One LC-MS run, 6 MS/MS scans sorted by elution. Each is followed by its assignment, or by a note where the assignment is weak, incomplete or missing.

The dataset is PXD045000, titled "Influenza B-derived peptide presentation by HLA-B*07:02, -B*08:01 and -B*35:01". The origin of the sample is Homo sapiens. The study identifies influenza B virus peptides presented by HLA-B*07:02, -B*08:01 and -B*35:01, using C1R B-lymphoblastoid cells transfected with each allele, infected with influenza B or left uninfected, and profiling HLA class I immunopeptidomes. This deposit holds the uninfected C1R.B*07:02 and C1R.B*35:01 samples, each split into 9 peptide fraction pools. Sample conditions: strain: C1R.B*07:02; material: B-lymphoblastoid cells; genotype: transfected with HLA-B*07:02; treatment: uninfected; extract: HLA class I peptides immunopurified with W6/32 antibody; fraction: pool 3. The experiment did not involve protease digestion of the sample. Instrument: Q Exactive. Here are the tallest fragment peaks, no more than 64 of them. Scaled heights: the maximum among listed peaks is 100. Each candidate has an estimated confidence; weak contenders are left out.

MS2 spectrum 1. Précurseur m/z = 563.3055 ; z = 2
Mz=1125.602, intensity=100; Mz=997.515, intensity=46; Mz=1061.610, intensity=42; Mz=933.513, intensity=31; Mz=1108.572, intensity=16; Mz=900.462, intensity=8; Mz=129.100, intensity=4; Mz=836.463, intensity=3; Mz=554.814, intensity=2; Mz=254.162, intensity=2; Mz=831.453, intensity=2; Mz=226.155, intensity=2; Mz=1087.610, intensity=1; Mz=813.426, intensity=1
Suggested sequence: KPSYTRFNL
Posterior probability: 0.70
Other possibilities: KPSSRKM[Oxidation]YL, probability 0.15
Neutral mass: 1124.596 Da
Fragment assignments under the best match: 226.155 b2, 813.426 y6, 900.462 y7, 997.515 y8, 1125.602 parent

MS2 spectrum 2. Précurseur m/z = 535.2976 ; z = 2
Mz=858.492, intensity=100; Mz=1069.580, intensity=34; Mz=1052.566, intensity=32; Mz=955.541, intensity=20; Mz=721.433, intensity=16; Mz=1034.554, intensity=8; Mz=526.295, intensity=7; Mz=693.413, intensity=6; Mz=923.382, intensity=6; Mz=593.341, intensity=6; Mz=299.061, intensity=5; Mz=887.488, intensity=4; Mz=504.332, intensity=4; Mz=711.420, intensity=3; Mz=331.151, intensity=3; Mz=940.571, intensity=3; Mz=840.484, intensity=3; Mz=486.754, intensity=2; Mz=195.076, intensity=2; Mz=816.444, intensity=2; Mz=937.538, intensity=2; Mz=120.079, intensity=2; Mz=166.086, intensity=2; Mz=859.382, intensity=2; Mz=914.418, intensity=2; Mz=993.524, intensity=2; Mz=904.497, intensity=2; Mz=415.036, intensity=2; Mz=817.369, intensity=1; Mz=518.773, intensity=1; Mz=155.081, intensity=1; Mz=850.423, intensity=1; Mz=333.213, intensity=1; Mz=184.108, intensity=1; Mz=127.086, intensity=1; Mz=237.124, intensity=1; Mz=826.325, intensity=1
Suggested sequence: NPHKRISAF
Posterior probability: 0.99
Mods: none | Molecular formula: C48H76N16O12 | Taxon: Homo sapiens | Neutral mass: 1068.581 Da
Fragment assignments: 120.079 imm F, 166.086 y1, 184.108 a2, 195.076 b2-NH3, 237.124 y2, 331.151 b3-H2O, 526.295 parent-H2O++, 593.341 y5, 721.433 y6, 816.444 b7-NH3, 840.484 y7-H2O, 858.492 y7, 887.488 b8-NH3, 904.497 b8, 937.538 y8-H2O, 955.541 y8, 1069.580 parent

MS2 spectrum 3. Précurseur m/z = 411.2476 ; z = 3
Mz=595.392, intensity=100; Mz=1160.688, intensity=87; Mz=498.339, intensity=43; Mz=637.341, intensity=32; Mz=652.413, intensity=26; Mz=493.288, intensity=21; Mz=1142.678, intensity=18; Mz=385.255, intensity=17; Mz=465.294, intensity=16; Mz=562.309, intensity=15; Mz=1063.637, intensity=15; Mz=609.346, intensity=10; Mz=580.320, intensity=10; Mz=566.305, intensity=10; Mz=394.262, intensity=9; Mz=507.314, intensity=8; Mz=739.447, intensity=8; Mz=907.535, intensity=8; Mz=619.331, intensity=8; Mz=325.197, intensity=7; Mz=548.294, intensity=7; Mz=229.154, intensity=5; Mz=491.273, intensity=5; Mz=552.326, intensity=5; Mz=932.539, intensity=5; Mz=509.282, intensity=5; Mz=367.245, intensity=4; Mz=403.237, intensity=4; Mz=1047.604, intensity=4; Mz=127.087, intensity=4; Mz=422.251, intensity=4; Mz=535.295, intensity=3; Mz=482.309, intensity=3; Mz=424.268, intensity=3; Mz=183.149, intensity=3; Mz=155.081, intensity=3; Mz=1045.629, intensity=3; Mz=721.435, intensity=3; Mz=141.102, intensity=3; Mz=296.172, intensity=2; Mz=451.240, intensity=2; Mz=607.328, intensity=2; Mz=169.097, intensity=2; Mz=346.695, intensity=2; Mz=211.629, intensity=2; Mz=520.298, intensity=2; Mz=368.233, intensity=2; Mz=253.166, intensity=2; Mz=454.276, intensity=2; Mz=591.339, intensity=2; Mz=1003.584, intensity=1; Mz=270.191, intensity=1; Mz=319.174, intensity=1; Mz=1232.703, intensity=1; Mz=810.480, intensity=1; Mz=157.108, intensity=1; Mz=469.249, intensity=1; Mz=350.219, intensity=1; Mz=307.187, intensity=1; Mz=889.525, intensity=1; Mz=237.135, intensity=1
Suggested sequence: APRPASGPIRPI
Posterior probability: 0.99
Mods: none | Molecular formula: C55H94N18O14 | Taxon: Homo sapiens | Neutral mass: 1230.721 Da
Fragment assignments: 127.087 GP-CO internal, 141.102 a2, 155.081 GP internal, 169.097 b2, 211.629 b4++, 229.154 y2, 270.191 IR internal, 307.187 b3-H2O, 319.174 b7++, 325.197 b3, 367.245 y3-H2O, 368.233 y3-NH3, 385.255 y3, 422.251 b4, 424.268 GPIR internal, 454.276 y9++, 465.294 a5, 493.288 b5, 498.339 y4, 509.282 PRPAS internal, 552.326 a6, 562.309 b6-H2O, 566.305 PRPASG internal, 580.320 b6, 595.392 y5, 609.346 a7, 619.331 b7-H2O, 637.341 b7, 652.413 y6, 721.435 y7-H2O, 739.447 y7, 810.480 y8, 889.525 y9-H2O, 907.535 y9, 1003.584 b10, 1045.629 y10-H2O, 1063.637 y10, 1142.678 y11-H2O, 1160.688 y11

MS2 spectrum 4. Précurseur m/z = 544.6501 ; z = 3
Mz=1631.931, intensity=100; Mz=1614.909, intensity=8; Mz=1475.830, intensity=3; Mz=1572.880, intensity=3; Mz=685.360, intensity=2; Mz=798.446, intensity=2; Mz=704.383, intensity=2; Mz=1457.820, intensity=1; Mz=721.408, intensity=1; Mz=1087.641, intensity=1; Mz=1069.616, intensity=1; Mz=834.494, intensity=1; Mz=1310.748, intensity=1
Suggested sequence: RQGEITILSVGRFR
Posterior probability: 0.90
Mods: none | Molecular formula: C71H122N24O20 | Taxon: Homo sapiens | Neutral mass: 1630.928 Da
Fragment assignments: 685.360 b6, 704.383 y6-NH3, 721.408 y6, 798.446 b7, 834.494 y7, 1310.748 b12, 1457.820 b13, 1475.830 y13, 1631.931 parent

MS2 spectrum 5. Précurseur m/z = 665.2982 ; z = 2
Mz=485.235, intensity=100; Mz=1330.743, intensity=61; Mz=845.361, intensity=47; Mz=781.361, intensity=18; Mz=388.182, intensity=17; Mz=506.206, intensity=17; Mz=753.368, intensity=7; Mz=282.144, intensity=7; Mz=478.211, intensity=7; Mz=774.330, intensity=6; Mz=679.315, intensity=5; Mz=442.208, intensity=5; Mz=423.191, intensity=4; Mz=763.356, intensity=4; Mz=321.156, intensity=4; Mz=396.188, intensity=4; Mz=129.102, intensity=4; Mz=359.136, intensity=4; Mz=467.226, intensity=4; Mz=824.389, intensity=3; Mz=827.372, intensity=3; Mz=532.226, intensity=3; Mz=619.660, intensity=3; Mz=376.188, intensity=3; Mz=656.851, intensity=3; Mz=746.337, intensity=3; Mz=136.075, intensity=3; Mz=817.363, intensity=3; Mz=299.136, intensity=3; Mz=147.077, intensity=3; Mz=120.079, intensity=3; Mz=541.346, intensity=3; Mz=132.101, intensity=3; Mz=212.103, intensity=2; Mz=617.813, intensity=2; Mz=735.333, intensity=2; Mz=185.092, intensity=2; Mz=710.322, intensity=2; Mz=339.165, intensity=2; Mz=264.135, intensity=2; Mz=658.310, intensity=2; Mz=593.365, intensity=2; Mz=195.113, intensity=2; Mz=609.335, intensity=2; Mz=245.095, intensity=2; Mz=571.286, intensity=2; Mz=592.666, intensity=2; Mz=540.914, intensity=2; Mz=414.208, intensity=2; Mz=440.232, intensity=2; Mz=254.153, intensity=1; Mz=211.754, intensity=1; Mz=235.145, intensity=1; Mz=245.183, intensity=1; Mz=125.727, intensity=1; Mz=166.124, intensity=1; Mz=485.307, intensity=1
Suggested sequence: M[Oxidation]PGGFPGGGAPPSGGA
Posterior probability: 0.90
Mods: oxidation on M1 | Molecular formula: C57H84N16O19S | Taxon: Homo sapiens | Neutral mass: 1328.582 Da
Fragment assignments: 120.079 imm F, 147.077 y2, 185.092 PS internal, 195.113 PP internal, 212.103 PGG internal, 245.095 b2, 264.135 PPS-H2O internal, 282.144 PPS internal, 299.136 PSGG internal, 339.165 PPSG internal, 359.136 b4, 388.182 y5, 396.188 PPSGG internal, 442.208 b5-CH4SO, 467.226 y6-H2O, 478.211 a5, 485.235 y6, 506.206 b5, 710.322 b9-CH4SO, 774.330 b9, 781.361 b10-CH4SO, 817.363 a10, 824.389 y11, 845.361 b10

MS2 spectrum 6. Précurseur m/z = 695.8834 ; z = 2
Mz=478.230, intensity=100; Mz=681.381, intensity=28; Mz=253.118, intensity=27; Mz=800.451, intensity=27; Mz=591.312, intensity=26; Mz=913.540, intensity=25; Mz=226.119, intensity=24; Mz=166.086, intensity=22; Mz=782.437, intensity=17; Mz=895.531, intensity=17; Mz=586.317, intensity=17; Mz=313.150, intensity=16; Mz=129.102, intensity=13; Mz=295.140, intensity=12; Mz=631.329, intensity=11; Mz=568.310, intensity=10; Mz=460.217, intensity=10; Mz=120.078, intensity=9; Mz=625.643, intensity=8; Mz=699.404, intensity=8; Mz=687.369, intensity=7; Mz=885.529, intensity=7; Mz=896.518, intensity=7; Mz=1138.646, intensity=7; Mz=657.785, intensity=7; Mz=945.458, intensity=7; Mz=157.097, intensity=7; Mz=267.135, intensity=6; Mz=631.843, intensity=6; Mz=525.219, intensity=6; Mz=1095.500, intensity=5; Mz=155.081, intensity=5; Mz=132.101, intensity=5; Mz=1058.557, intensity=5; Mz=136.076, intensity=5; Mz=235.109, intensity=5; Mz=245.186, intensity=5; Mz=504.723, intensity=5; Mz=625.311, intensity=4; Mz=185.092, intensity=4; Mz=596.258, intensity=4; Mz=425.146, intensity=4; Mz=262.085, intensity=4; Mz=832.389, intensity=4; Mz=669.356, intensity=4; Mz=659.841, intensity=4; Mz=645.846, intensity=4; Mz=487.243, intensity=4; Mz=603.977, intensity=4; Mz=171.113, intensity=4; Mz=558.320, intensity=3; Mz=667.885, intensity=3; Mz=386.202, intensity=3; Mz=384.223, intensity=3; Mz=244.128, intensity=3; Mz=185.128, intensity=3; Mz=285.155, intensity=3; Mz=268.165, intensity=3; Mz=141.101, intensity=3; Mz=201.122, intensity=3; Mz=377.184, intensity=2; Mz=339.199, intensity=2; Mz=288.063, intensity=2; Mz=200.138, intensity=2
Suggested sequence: AGKETVTILPGASF
Posterior probability: 0.99
Mods: none | Molecular formula: C63H103N15O20 | Taxon: Homo sapiens | Neutral mass: 1389.752 Da
Fragment assignments: 120.078 imm F, 155.081 PG internal, 166.086 y1, 201.122 TV internal, 226.119 PGA internal, 235.109 y2-H2O, 253.118 y2, 268.165 LPG internal, 313.150 PGAS internal, 339.199 LPGA internal, 386.202 b4, 460.217 y5-H2O, 478.230 y5, 558.320 a6, 568.310 b6-H2O, 586.317 b6, 591.312 y6, 669.356 b7-H2O, 687.369 b7, 782.437 b8-H2O, 800.451 b8, 895.531 b9-H2O, 913.540 b9, 1138.646 b12